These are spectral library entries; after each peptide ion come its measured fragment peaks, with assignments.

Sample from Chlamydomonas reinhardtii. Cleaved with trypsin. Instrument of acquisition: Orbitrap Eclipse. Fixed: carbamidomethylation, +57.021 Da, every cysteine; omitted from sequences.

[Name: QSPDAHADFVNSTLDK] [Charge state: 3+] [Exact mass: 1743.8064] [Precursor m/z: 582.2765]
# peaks
picco 576.274: 100 p-H2O+++
picco 638.326: 55
picco 634.294: 38
picco 677.346: 33 y6
picco 765.365: 33 y14++
picco 952.380: 24 b9-NH3
picco 575.945: 21
picco 751.410: 20
picco 912.443: 19
picco 911.440: 16
picco 805.311: 14 b8-NH3
picco 563.304: 13 y5
picco 659.326: 12 y12++
picco 506.236: 11
picco 181.515: 11
picco 171.077: 10
picco 510.914: 10 y14+++ isotope
picco 1109.546: 9 y10
picco 417.203: 9
picco 1038.511: 9 y9
picco 993.429: 9
picco 442.708: 9
picco 570.601: 9
picco 510.580: 9 y14+++
picco 262.140: 9 y2
picco 309.635: 8 b6-H2O++
picco 776.415: 8 y7
picco 408.198: 8
picco 216.098: 8 b2
picco 402.668: 7 b8-H2O++
picco 488.213: 7
picco 198.087: 7 b2-H2O
picco 553.760: 7
picco 623.807: 7 y11++
picco 188.103: 6 a2
picco 375.224: 6 y3
picco 555.776: 6
picco 416.702: 6
picco 992.427: 6
picco 833.397: 5
picco 832.394: 5
picco 442.207: 5
picco 410.167: 5 b4-H2O
picco 833.438: 5
picco 199.108: 5
picco 175.119: 5
picco 808.881: 5 y15++
picco 606.301: 5
picco 815.386: 5
picco 487.711: 5
picco 170.092: 5
picco 923.482: 5 y8
picco 304.128: 4
picco 481.204: 4 b5-H2O
picco 407.696: 4
picco 504.906: 4
picco 550.802: 4
picco 181.097: 4
picco 814.383: 4
picco 250.119: 4
picco 476.272: 4 y4
picco 394.200: 4
picco 171.113: 4
picco 393.699: 4
$$$$
Posterior probability: 99%

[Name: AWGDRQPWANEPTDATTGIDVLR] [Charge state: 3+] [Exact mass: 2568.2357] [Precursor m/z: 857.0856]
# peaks
picco 181.516: 100
picco 1258.665: 89 y12
picco 1311.585: 49 b11
picco 656.296: 49 b11++
picco 629.836: 32 y12++
picco 773.449: 30 y7
picco 672.403: 28 y6
picco 1068.499: 27 b9
picco 874.499: 26 y8
picco 1060.563: 24 y10
picco 945.534: 23 y9
picco 851.415: 22 p-NH3+++
picco 502.298: 21 y4
picco 1156.563: 21 y21++
picco 534.754: 18 b9++
picco 997.460: 17 b8
picco 1054.473: 16
picco 848.380: 16 b15++
picco 1480.109: 15
picco 615.384: 15 y5
picco 703.840: 14
picco 258.123: 14 b2
picco 1958.483: 14
picco 822.070: 14
picco 1593.988: 13
picco 714.333: 13 b6
picco 1081.199: 13
picco 898.907: 13 b16++
picco 365.495: 12
picco 1112.588: 12
picco 733.512: 12
picco 529.733: 12
picco 173.235: 12
picco 531.425: 11
picco 564.893: 11
picco 611.525: 11
picco 226.316: 11
picco 180.055: 11
picco 273.630: 11
picco 254.587: 10
picco 173.106: 10
picco 150.952: 10
picco 247.370: 10
picco 170.567: 10
picco 228.557: 10
picco 259.402: 9
picco 166.252: 9
picco 184.172: 9
picco 182.384: 8
$$$$
Posterior probability: 99%